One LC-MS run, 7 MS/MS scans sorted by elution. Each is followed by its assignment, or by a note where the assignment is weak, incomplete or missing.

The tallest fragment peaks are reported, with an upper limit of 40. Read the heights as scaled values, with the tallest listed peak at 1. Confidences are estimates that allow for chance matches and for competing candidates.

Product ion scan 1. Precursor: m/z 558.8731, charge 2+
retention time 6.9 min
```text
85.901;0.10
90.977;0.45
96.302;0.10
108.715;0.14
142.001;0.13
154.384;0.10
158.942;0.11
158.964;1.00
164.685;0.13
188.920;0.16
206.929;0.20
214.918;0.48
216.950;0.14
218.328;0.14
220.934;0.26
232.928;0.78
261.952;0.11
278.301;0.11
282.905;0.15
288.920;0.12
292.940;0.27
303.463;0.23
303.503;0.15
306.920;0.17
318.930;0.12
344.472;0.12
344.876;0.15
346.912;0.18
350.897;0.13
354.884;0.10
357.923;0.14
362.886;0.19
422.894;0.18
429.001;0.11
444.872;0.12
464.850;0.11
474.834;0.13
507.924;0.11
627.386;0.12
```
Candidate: unidentified

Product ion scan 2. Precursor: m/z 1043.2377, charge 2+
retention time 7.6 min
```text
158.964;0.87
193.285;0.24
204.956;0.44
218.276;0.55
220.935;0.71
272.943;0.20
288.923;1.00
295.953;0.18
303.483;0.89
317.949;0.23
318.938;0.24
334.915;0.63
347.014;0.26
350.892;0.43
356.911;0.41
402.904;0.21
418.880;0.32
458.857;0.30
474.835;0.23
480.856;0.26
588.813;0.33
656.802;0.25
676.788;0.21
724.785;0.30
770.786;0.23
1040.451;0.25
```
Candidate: no peptide assigned

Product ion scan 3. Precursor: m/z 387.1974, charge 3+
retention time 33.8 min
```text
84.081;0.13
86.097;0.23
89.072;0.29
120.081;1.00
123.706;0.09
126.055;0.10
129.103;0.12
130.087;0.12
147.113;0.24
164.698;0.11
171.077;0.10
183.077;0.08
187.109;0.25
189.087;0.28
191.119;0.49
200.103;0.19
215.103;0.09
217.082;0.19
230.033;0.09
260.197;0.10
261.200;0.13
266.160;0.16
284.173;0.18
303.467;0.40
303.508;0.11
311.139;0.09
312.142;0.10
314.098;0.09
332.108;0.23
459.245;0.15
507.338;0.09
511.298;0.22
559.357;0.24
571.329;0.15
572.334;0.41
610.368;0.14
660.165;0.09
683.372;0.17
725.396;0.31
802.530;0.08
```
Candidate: AFSEDVLNHK (prob. 90%)
Annotated peaks:
```text
84.081;0.13 imm. K-NH3
86.097;0.23 imm. L/I
89.072;0.29 none
120.081;1.00 imm. F
123.706;0.09 none
126.055;0.10 none
129.103;0.12 y1-H2O
130.087;0.12 y1-NH3
147.113;0.24 y1
164.698;0.11 none
171.077;0.10 none
183.077;0.08 none
187.109;0.25 none
189.087;0.28 none
191.119;0.49 a2
200.103;0.19 none
215.103;0.09 none
217.082;0.19 none
230.033;0.09 none
260.197;0.10 none
261.200;0.13 none
266.160;0.16 y2-H2O
284.173;0.18 y2
303.467;0.40 none
303.508;0.11 none
311.139;0.09 none
312.142;0.10 none
314.098;0.09 int(SED-H2O)
332.108;0.23 int(SED)
459.245;0.15 none
507.338;0.09 none
511.298;0.22 y4
559.357;0.24 none
571.329;0.15 none
572.334;0.41 none
610.368;0.14 y5
660.165;0.09 none
683.372;0.17 none
725.396;0.31 y6
802.530;0.08 none
```

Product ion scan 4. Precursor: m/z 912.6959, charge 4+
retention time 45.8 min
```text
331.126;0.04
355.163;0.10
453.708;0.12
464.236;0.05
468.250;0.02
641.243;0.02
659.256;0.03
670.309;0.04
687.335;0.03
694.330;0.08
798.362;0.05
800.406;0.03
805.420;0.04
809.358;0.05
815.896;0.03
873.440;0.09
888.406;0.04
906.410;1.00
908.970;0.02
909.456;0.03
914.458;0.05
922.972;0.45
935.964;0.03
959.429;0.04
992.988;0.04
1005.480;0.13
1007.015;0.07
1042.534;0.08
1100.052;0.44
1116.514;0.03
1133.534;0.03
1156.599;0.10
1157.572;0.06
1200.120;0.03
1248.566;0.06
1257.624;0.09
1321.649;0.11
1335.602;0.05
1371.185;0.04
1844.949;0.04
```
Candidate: no confident match

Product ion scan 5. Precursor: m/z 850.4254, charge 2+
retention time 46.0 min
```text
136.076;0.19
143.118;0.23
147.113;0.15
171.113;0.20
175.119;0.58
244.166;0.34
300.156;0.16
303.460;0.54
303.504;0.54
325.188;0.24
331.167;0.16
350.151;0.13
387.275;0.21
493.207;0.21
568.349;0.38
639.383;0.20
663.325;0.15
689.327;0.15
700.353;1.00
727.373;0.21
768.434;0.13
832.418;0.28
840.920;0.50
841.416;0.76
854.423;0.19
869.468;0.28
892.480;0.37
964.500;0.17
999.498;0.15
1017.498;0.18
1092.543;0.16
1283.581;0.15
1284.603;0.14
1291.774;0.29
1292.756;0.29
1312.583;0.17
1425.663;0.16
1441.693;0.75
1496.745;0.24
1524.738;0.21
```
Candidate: no peptide assigned

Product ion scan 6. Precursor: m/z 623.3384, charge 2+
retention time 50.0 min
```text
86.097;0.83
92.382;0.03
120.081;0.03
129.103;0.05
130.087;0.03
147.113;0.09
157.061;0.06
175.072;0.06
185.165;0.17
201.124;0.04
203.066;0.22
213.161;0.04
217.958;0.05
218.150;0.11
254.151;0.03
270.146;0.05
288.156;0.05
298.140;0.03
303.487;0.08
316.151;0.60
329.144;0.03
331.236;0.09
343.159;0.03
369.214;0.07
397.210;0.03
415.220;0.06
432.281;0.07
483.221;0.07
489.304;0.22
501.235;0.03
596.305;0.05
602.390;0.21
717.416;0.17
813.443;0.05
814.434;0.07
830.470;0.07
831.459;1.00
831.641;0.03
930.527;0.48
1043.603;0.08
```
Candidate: not identified

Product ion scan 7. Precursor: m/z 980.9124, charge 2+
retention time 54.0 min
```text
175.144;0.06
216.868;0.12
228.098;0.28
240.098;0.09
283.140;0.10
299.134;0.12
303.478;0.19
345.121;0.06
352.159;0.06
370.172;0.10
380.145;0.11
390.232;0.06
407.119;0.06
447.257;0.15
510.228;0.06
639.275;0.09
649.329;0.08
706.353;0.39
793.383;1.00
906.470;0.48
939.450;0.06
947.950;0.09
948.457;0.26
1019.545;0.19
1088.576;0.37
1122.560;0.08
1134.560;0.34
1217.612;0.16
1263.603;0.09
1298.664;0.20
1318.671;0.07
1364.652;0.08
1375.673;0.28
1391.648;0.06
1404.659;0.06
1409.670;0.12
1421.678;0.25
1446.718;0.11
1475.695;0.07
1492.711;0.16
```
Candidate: no peptide assigned

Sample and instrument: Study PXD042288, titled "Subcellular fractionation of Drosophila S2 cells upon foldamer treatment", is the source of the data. Source species: Drosophila melanogaster. Sample details: material: cultured cells; medium: Schneider's Drosophila medium; time: 48 h. The digest was prepared with trypsin. MS instrument: Q Exactive HF | fragmentation: HCD.